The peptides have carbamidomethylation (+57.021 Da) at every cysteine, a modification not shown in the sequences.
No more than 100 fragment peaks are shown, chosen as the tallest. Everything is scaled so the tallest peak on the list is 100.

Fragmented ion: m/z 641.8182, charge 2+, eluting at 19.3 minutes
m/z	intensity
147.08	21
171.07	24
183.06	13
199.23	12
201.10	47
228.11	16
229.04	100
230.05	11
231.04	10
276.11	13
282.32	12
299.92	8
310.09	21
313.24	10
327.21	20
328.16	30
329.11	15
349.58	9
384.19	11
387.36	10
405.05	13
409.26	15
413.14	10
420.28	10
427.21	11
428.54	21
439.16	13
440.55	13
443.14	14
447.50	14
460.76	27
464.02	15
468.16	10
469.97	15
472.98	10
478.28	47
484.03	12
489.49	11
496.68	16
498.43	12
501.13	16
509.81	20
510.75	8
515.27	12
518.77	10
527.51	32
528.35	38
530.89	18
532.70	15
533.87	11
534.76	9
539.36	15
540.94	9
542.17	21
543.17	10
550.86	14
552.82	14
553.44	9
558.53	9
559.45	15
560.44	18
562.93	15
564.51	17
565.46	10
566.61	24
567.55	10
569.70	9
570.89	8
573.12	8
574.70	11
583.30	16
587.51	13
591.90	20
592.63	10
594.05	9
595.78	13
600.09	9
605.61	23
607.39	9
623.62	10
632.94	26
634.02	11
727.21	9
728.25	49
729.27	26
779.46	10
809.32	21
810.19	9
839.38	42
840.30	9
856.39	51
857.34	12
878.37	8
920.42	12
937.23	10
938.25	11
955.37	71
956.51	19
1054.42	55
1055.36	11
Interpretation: EVVVQGEHEEK - 0.99
Modifications: none; Elemental formula: C54H87N15O21; Monoisotopic mass: 1281.6201 Da; Mass error: +1.4 ppm; Share of listed intensity explained: 40%; Bond coverage: 8 of 10; Organism: Filifactor alocis; Neutral mass: 1281.622 Da; Residues the ladder does not order: E1-V2, G6-E7
Peak labels:
  147.08 y1
  201.10 a2
  229.04 b2
  276.11 y2
  310.09 b3-H2O
  328.16 b3
  405.05 y3
  409.26 b4-H2O
  427.21 b4
  478.28 y8²⁺
  527.51 y9²⁺
  542.17 y4
  543.17 y4 isotope
  632.94 prec-H2O²⁺
  728.25 y6
  729.27 y6 isotope
  856.39 y7
  857.34 y7 isotope
  878.37 b8
  955.37 y8
  956.51 y8 isotope
  1054.42 y9
  1055.36 y9 isotope

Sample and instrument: The sample derives from Filifactor alocis. The enzyme used for digestion was trypsin. Acquisition: HCD on Orbitrap Fusion. Low-resolution MS/MS; allow 0.5 m/z on fragment masses.